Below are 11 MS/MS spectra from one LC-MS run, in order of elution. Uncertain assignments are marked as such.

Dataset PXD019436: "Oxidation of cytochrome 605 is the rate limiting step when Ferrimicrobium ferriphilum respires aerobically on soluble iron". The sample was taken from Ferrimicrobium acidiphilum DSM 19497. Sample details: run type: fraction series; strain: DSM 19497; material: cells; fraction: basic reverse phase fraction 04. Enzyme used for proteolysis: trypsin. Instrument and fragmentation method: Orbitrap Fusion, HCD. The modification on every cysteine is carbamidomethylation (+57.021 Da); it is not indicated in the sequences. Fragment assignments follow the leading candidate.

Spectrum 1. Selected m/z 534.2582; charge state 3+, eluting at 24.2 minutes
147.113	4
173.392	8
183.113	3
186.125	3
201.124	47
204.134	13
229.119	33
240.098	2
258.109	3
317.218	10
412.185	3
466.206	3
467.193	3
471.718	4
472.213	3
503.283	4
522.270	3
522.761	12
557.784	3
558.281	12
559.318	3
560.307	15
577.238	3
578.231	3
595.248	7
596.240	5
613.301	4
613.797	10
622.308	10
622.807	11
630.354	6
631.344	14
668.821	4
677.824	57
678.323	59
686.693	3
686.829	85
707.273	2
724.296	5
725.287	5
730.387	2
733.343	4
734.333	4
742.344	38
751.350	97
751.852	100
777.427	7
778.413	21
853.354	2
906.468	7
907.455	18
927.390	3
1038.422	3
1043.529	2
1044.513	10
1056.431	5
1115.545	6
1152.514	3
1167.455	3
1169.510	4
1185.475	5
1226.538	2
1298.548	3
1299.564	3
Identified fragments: [(147.113, "y1+"), (204.134, "y2+"), (317.218, "y3+"), (503.283, "y5+"), (560.307, "y6+"), (631.344, "y7+"), (778.413, "y8+"), (907.455, "y9+"), (1044.513, "y10+"), (522.761, "y10++"), (1115.545, "y11+"), (558.281, "y11++"), (622.308, "y12++"), (686.829, "y13++"), (751.350, "y14++"), (229.119, "b2+"), (412.185, "b7++"), (186.125, "y2-H2O+"), (613.301, "y12-H2O++"), (613.797, "y12-NH3++"), (677.824, "y13-H2O++"), (678.323, "y13-NH3++"), (742.344, "y14-H2O++"), (201.124, "a2+"), (258.109, "int. Q[+0.9840]Q"), (466.206, "int. Q[+0.9840]QAH"), (622.807, "y12++ iso1"), (751.852, "y14++ iso1")]
Candidate: VEQ[+0.9840]QAHEFAGGQ[+0.9840]LGK
Confidence: leaning
Also possible: VEQQ[+0.9840]AHEFAGGQ[+0.9840]LGK (doubtful)
Localization is not certain.
Measured neutral mass: 1599.753 Da

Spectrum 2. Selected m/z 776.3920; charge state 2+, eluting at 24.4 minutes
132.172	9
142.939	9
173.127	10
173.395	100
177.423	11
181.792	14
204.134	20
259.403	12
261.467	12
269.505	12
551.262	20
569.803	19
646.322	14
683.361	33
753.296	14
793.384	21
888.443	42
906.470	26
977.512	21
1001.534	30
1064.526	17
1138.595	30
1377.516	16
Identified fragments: [(204.134, "y2+"), (646.322, "y7+"), (888.443, "y9+"), (1001.534, "y10+"), (1138.595, "y11+"), (569.803, "y11++"), (683.361, "y13++"), (551.262, "b5+"), (793.384, "b7+"), (906.470, "b8+"), (977.512, "b9+")]
Candidate: GQ[+0.9840]VQHIELAANADGK
Confidence: fairly confident
Bonds covered: 8 of 14
Measured neutral mass: 1550.769 Da
Order not fixed by the main ion series: G1-Q2, V3-Q4, A10-D13, G14-K15

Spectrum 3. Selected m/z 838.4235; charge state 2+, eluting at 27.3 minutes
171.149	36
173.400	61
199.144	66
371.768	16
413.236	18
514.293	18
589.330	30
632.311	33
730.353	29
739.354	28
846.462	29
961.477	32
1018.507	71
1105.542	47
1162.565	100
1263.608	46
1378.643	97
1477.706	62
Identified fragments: [(589.330, "y5+"), (846.462, "y8+"), (961.477, "y9+"), (1018.507, "y10+"), (1105.542, "y11+"), (1162.565, "y12+"), (1263.608, "y13+"), (632.311, "y13++"), (1378.643, "y14+"), (1477.706, "y15+"), (739.354, "y15++"), (199.144, "b2+"), (413.236, "b4+"), (514.293, "b5+"), (730.353, "y15-H2O++"), (171.149, "a2+")]
Candidate: VVVDTGSGDGTVDVVEK
Confidence: confident
Bonds covered: 9 of 16
Measured neutral mass: 1674.832 Da
Order not fixed by the main ion series: G10-V12, D13-K17

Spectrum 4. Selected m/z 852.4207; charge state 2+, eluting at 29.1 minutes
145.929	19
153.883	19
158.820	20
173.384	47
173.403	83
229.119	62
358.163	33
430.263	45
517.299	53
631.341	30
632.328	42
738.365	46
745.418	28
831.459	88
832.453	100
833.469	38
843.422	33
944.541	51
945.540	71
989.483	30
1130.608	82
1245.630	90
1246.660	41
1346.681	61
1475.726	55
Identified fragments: [(430.263, "y4+"), (517.299, "y5+"), (631.341, "y6+"), (831.459, "y8+"), (944.541, "y9+"), (1130.608, "y11+"), (1245.630, "y12+"), (1346.681, "y13+"), (1475.726, "y14+"), (738.365, "y14++"), (229.119, "b2+"), (358.163, "b3+"), (843.422, "precursor-H2O++")]
Candidate: VEETDGQ[+0.9840]LSLNSPVSK
Confidence: tentative
Also possible: VEETDGQLSLN[+0.9840]SPVSK (tentative)
Localization is not certain.
Measured neutral mass: 1702.827 Da

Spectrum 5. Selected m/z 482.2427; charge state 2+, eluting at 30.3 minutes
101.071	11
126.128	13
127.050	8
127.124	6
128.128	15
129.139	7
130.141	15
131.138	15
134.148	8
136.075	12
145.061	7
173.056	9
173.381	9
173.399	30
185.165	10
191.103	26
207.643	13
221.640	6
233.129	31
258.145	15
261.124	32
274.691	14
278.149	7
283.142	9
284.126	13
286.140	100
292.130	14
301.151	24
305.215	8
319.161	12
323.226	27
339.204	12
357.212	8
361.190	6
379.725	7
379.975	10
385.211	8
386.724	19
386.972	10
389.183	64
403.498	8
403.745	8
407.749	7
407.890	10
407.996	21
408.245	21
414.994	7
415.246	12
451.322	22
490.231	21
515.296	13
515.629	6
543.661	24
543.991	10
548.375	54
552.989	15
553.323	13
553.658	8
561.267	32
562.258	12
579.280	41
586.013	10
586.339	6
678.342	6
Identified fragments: [(191.103, "y2+"), (319.161, "y3+"), (579.280, "y5+"), (678.342, "y6+"), (173.056, "b2+"), (286.140, "b3+"), (385.211, "b4+"), (301.151, "y3-H2O+"), (561.267, "y5-H2O+"), (145.061, "a2+"), (258.145, "a3+"), (357.212, "a4+"), (389.183, "int. PYQ"), (490.231, "int. PYQT"), (101.071, "immonium Q"), (136.075, "immonium Y")]
Candidate: GDIVPYQTA
Confidence: confident
Bonds covered: 5 of 8
Measured neutral mass: 962.471 Da
Order not fixed by the main ion series: G1-D2, P5-Y6, T8-A9

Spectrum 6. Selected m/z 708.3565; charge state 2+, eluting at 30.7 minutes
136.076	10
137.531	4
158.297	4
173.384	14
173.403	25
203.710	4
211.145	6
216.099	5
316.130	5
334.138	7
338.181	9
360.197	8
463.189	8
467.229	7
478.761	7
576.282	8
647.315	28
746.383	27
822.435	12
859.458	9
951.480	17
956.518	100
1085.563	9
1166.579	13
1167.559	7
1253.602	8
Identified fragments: [(859.458, "b7+"), (956.518, "b8+"), (1085.563, "b9+")]
Candidate: LLELFQDPETNP
Confidence: doubtful
Measured neutral mass: 1414.698 Da

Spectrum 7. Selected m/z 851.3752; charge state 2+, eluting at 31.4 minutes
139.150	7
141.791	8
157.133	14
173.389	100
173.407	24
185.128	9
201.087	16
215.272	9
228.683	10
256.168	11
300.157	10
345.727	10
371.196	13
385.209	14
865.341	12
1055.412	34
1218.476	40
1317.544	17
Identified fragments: [(1055.412, "y9+"), (1218.476, "y10+"), (1317.544, "y11+"), (185.128, "b2+"), (256.168, "b3+"), (385.209, "b4+"), (157.133, "a2+"), (300.157, "int. AEV")]
Candidate: AIAEVYGCDDAQDKF
Confidence: fairly confident
Bonds covered: 5 of 14
Measured neutral mass: 1700.736 Da
Order not fixed by the main ion series: A1-I2, G7-F15

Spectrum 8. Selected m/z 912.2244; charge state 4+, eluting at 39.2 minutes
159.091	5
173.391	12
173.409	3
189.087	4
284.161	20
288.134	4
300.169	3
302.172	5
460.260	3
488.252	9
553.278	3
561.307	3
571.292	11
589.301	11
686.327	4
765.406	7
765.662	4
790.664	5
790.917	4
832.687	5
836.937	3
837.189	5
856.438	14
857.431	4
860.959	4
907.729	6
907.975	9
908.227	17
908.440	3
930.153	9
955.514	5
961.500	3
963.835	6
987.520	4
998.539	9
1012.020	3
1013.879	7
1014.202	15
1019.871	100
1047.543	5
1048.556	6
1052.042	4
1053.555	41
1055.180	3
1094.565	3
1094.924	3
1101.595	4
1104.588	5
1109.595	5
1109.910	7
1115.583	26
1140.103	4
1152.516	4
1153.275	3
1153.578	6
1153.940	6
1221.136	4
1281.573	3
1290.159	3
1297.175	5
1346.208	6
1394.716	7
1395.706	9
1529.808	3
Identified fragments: [(686.327, "y6+"), (856.438, "y8+"), (955.514, "y9+"), (961.500, "y18++"), (1012.020, "y19++"), (1047.543, "y20++"), (1221.136, "y23++"), (1394.716, "y26++"), (930.153, "y26+++"), (963.835, "y27+++"), (1019.871, "y29+++"), (1053.555, "y30+++"), (1115.583, "y31+++"), (836.937, "y31++++"), (1153.275, "y32+++"), (189.087, "b2+"), (302.172, "b3+"), (488.252, "b4+"), (589.301, "b5+"), (1346.208, "b25++"), (987.520, "b28+++"), (284.161, "b3-H2O+"), (571.292, "b5-H2O+"), (460.260, "a4+"), (561.307, "a5+"), (907.729, "precursor-H2O++++"), (907.975, "precursor-NH3++++"), (288.134, "int. WT"), (159.091, "immonium W"), (837.189, "y31++++ iso1"), (908.227, "precursor-NH3++++ iso1")]
Candidate: STIWTPATPLHYALATGGLREQ[+0.9840]PEVVGITM[+15.9949]GPHK
Confidence: tentative
Also possible: STIWTPATPLHYALATGGLREQ[+0.9840]PEVVGITMGPH[+15.9949]K (doubtful)
Localization is not certain.
Measured neutral mass: 3644.868 Da

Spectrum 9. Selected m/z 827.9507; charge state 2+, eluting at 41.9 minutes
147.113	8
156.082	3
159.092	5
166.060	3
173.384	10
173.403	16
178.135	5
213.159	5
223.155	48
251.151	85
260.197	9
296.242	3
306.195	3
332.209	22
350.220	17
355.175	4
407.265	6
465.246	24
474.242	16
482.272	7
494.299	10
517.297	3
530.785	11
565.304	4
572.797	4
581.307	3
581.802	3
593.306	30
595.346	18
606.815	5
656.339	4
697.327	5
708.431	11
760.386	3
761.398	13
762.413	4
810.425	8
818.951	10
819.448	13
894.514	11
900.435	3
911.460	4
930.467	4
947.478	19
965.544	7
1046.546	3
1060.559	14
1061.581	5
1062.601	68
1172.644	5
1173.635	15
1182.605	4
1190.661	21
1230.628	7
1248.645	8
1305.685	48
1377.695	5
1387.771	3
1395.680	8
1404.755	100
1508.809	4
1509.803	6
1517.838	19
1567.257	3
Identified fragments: [(147.113, "y1+"), (260.197, "y2+"), (407.265, "y3+"), (494.299, "y4+"), (595.346, "y5+"), (708.431, "y6+"), (894.514, "y7+"), (965.544, "y8+"), (1062.601, "y9+"), (1190.661, "y10+"), (1305.685, "y11+"), (1404.755, "y12+"), (1517.838, "y13+"), (251.151, "b2+"), (350.220, "b3+"), (465.246, "b4+"), (593.306, "b5+"), (761.398, "b7+"), (947.478, "b8+"), (474.242, "b8++"), (1060.559, "b9+"), (530.785, "b9++"), (581.307, "b10++"), (1248.645, "b11+"), (1172.644, "y10-H2O+"), (1173.635, "y10-NH3+"), (332.209, "b3-H2O+"), (572.797, "b10-NH3++"), (1230.628, "b11-H2O+"), (1377.695, "b12-H2O+"), (223.155, "a2+"), (818.951, "precursor-H2O++"), (819.448, "precursor-NH3++"), (213.159, "int. LV"), (355.175, "int. PAW"), (656.339, "int. PAWITS"), (159.092, "immonium W")]
Candidate: HLVDQPAWITSFLK
Confidence: confident
Bonds covered: 13 of 13
Measured neutral mass: 1653.887 Da
Order not fixed by the main ion series: none

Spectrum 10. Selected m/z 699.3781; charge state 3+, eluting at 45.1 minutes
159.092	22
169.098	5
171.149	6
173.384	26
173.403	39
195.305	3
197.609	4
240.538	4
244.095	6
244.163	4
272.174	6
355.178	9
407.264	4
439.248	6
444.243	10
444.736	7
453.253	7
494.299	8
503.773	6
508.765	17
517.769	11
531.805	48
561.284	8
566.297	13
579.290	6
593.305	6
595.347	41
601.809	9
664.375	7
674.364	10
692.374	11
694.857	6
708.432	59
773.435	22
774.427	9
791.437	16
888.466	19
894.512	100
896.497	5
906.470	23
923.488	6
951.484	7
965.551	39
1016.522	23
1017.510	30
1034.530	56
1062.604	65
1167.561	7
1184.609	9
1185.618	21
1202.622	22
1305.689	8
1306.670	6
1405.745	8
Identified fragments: [(407.264, "y3+"), (494.299, "y4+"), (595.347, "y5+"), (708.432, "y6+"), (894.512, "y7+"), (965.551, "y8+"), (1062.604, "y9+"), (531.805, "y9++"), (1305.689, "y11+"), (579.290, "b5+"), (692.374, "b6+"), (791.437, "b7+"), (906.470, "b8+"), (1034.530, "b9+"), (517.769, "b9++"), (566.297, "b10++"), (1202.622, "b11+"), (601.809, "b11++"), (694.857, "b12++"), (439.248, "y7-NH3++"), (561.284, "b5-H2O+"), (674.364, "b6-H2O+"), (773.435, "b7-H2O+"), (888.466, "b8-H2O+"), (444.736, "b8-H2O++"), (1016.522, "b9-H2O+"), (1017.510, "b9-NH3+"), (508.765, "b9-H2O++"), (1184.609, "b11-H2O+"), (593.305, "b11-NH3++"), (169.098, "int. PA"), (244.095, "int. DQ"), (355.178, "int. PAW"), (159.092, "immonium W")]
Candidate: QALQ[+0.9840]HLVDQPAWITSFLK
Confidence: leaning
Also possible: Q[+0.9840]ALQHLVDQPAWITSFLK (doubtful)
Localization is not certain.
Measured neutral mass: 2095.112 Da

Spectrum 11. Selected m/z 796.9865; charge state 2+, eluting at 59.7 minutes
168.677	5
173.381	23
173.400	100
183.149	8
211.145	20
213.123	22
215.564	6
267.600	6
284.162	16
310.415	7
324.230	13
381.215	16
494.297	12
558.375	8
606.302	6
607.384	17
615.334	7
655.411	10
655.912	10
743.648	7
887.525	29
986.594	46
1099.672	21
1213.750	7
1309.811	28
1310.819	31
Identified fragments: [(887.525, "y9+"), (986.594, "y10+"), (1099.672, "y11+"), (1309.811, "y13+"), (655.411, "y13++"), (213.123, "b2+"), (284.162, "b3+"), (381.215, "b4+"), (494.297, "b5+"), (607.384, "b6+"), (183.149, "int. PL-CO"), (211.145, "int. PL"), (324.230, "int. PLI"), (655.912, "y13++ iso1"), (1310.819, "y13+ iso1")]
Candidate: [+27.9949]-LAAPLIVSELGAIGIK
Confidence: tentative
Measured neutral mass: 1591.958 Da